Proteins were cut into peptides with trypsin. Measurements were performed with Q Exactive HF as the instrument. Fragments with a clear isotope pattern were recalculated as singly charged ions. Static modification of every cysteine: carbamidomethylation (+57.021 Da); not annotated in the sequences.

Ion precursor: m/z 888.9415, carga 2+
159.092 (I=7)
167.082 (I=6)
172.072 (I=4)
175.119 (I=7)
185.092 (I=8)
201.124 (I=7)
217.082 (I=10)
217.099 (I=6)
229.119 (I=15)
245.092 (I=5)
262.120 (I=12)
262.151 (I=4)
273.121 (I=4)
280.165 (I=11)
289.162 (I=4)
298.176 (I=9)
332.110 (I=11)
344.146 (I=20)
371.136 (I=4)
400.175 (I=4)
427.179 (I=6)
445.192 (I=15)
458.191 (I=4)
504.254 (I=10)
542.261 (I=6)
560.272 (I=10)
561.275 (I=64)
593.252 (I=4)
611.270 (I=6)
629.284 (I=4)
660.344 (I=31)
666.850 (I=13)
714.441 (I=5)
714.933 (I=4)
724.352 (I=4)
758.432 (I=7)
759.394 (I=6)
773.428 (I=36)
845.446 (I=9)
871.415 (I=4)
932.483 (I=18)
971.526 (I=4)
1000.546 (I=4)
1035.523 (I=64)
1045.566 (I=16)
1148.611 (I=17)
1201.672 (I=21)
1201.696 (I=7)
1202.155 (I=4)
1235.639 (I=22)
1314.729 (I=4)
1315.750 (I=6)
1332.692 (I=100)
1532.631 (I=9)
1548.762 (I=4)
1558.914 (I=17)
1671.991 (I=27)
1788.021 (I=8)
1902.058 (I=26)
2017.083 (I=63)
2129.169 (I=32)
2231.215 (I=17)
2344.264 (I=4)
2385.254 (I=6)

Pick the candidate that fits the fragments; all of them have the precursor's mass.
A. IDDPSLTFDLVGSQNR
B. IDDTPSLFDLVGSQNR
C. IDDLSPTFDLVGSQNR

B, sequence IDDTPSLFDLVGSQNR.

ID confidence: almost certain
Explained peaks: 175.12 y1 | 289.16 y2 | 504.25 y4 | 561.28 y5 | 660.34 y6 | 773.43 y7 | 1035.52 y9 | 1148.61 y10 | 1235.64 y11 | 1332.69 y12 | 666.85 y12++ | 1548.76 y14 | 229.12 b2 | 344.15 b3 | 445.19 b4 | 629.28 b6 | 427.18 b4-H2O | 611.27 b6-H2O | 724.35 b7-H2O | 871.42 b8-H2O | 201.12 a2 | 167.08 internal PS-H2O | 185.09 internal PS | 217.08 internal DT | 273.12 internal GSQ | 280.17 internal PSL-H2O | 298.18 internal PSL | 332.11 internal DDT | 560.27 internal PSLFD